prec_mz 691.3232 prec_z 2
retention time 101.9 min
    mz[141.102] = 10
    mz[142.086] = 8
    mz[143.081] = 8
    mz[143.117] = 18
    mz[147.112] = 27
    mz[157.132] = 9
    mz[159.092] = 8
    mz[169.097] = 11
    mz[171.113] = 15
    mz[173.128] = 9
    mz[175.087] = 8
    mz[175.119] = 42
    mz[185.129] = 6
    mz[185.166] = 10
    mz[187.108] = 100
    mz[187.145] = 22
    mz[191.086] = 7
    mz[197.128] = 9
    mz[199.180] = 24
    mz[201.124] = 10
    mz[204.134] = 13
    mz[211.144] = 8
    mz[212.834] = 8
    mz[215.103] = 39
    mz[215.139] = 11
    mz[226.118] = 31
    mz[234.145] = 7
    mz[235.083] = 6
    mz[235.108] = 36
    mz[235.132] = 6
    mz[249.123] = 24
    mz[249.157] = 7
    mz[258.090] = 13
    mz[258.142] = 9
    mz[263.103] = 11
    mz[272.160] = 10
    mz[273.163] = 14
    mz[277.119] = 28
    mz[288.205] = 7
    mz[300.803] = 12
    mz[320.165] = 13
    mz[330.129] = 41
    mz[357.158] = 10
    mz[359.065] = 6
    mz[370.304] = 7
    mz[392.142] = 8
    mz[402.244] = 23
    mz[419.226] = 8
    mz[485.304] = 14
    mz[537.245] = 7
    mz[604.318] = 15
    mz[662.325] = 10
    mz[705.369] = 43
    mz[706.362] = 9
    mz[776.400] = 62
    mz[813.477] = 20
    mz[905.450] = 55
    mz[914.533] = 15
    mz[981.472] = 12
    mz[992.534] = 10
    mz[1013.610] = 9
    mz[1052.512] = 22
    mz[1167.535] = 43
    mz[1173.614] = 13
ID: DVDFEATW(ox)GAVR
How sure: 90%
Lower-ranked matches: n/a
Formula: C61H88N16O21
Precursor error: +0.6 ppm
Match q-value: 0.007
Organism: Rattus norvegicus
Observed mass: 1380.632 Da
Order not shown by the fragments: D1-V2, G9-V11
Explained peaks: 143.117 = AV-CO internal | 159.092 = imm(W) | 171.113 = AV internal | 175.119 = y1 | 187.108 = a2 | 215.103 = b2 | 235.108 = DF-CO internal | 249.123 = FE-CO internal | 263.103 = DF internal | 277.119 = FE internal | 330.129 = b3 | 392.142 = DFE internal | 402.244 = y4 | 604.318 = y5 | 705.369 = y6 | 776.400 = y7 | 905.450 = y8 | 1052.512 = y9 | 1167.535 = y10

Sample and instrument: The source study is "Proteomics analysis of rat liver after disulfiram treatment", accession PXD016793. The sample analysed here came from Rattus norvegicus. Experimental condition: strain: Sprague-Dawley; material: liver; treatment: disulfiram; dose: 100 mg/kg body weight; medium: standard diet; time: 12 weeks. Protease: trypsin. Note that the data were acquired on Q Exactive with HCD fragmentation.